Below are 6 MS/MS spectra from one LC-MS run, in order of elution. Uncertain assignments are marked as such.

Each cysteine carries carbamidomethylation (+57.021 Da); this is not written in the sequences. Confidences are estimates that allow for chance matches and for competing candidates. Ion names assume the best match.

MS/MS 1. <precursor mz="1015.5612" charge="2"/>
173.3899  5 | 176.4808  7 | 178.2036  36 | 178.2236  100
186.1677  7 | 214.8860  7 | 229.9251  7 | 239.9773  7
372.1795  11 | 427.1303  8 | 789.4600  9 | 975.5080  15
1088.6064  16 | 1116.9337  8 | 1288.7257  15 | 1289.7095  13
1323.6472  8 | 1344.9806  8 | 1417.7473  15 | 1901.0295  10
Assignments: 372.1795 b3; 789.4600 y6; 975.5080 y8; 1088.6064 y9; 1288.7257 y11; 1417.7473 y12
Call: LEELKESILADK[+114.0429]SLATR
How sure: 90%
Calculated mass: 2029.1055 Da

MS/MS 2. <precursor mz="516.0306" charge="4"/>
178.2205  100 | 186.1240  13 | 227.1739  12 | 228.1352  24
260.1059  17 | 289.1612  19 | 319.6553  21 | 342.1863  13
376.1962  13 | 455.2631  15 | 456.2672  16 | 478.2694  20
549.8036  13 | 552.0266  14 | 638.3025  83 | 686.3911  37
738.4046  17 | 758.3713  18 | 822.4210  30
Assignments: 227.1739 int. II; 228.1352 b2; 260.1059 int. VC; 289.1612 y2; 319.6553 y5++; 376.1962 y6++; 638.3025 y5; 738.4046 y12++; 822.4210 y7
Call: INVCVGQK[+114.0429]IIALPHDNR
How sure: 90%
Calculated mass: 2060.0949 Da

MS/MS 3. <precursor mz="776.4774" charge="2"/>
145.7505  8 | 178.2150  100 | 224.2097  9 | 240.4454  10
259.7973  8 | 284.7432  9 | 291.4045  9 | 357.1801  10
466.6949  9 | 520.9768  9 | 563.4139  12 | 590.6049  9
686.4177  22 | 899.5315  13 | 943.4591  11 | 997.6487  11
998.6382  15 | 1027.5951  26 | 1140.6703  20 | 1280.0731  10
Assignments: 357.1801 b3; 686.4177 y5; 997.6487 y8
Call: IENVVLVVPVK[+114.0429]TK
How sure: 80%
Next best: IENVVLVVPVKTK[+114.0429] (confidence 10%)
Same sequence; the site is what is uncertain.

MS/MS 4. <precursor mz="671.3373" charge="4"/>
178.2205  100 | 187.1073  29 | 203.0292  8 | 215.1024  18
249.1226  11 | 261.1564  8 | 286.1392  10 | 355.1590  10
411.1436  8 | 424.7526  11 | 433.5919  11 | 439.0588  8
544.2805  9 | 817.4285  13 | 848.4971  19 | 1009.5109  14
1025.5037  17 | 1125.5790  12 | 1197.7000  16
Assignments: 187.1073 a2; 215.1024 b2; 286.1392 b3; 817.4285 y6; 1025.5037 y18++; 1125.5790 y20++; 1197.7000 y10
Call: DVAFTVGEGEDHDIPIGIDK[+114.0429]ALEK
How sure: 85%
Next best: DVAFTVGEGEDHDIPIGIDKALEK[+114.0429] (confidence 5%)
Same sequence; the site is what is uncertain.
Calculated mass: 2681.3184 Da

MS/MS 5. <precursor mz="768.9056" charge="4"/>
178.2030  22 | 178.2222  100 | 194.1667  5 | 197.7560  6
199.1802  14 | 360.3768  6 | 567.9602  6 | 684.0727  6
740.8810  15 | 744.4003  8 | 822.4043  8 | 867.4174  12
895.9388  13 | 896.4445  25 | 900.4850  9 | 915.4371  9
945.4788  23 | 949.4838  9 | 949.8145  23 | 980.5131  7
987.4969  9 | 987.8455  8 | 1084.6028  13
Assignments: 199.1802 a2; 740.8810 y12++; 822.4043 y13++; 895.9388 y14++; 896.4445 y14++ isotope; 900.4850 b8; 945.4788 y15++; 949.4838 y24+++; 949.8145 y24+++ isotope; 1084.6028 b10
Call: IISSDRDLLAVVFYGTEK[+114.0429]DKNSVNFK
How sure: 45%
Next best: IISSDRDLLAVVFYGTEKDK[+114.0429]NSVNFK (confidence 40%); none of these (confidence 15%)
Same sequence; the site is what is uncertain.

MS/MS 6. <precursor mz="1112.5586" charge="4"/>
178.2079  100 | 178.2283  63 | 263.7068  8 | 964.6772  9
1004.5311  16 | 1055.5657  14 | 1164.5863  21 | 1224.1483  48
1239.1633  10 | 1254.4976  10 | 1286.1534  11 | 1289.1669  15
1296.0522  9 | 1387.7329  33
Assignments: 1004.5311 y18++; 1164.5863 b10; 1224.1483 y22++; 1387.7329 y25++
Call: NPFHLELALEYWCPTEPLQTPTIMGSYLGVAHQRPPQR
How sure: 60%
Next best: none of these (confidence 40%)

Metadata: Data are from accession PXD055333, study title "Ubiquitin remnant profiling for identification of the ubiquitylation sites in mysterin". organism=Homo sapiens. The sample: strain: HEK293T; material: cells; genotype: mysterin RING finger mutant (H4014N) overexpression; extract: K-ε-GG ubiquitin remnant peptide enrichment. The peptides result from digestion with trypsin. Note that the data were acquired on Orbitrap Fusion Lumos with HCD fragmentation.